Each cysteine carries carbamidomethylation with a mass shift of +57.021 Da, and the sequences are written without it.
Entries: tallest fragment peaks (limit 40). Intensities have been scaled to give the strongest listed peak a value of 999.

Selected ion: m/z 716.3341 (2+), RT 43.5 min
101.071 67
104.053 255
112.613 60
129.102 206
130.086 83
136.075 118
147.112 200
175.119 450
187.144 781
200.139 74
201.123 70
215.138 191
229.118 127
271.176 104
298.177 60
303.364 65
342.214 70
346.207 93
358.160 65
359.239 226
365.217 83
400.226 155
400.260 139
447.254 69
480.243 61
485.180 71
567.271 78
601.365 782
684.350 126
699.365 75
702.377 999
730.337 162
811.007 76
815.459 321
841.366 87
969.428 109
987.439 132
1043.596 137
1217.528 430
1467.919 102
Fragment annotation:
101.071,imm. Q
129.102,y1-H2O
130.086,y1-NH3
136.075,imm. Y
147.112,y1
187.144,a2
200.139,y2-H2O
201.123,y2-NH3
215.138,b2
298.177,b3-H2O
365.217,y3
480.243,y4
567.271,y5
730.337,y6
841.366,y7-NH3
969.428,y8-H2O
987.439,y8
1217.528,y10
Plausible peptides:
#1 TLTEEQYSDFAK | 99%
PTMs: none
Formula: C63H94N14O24
Precursor mass error: -2.0 ppm
Intensity explained: 40%
Cleavages seen: 7 of 11
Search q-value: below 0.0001
From protein: Phospholipid-transporting ATPase (A0A3Q0KJ05)
Order not fixed by the main ion series: T1-L2, T3-E4, E5-Q6, F10-A11
Probably mixed in: GAMQNIIPASTGAAK, charge 2, m/z 715.38; its peaks: y4 346.207, y5 447.254, y8 702.377, y9 815.459

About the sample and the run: Derived from Schistosoma mansoni. Sample conditions: material: esophageal fragment of adult worm; time: adult, 45 days after mouse infection. Proteins were proteolysed with trypsin. Run on Q Exactive HF.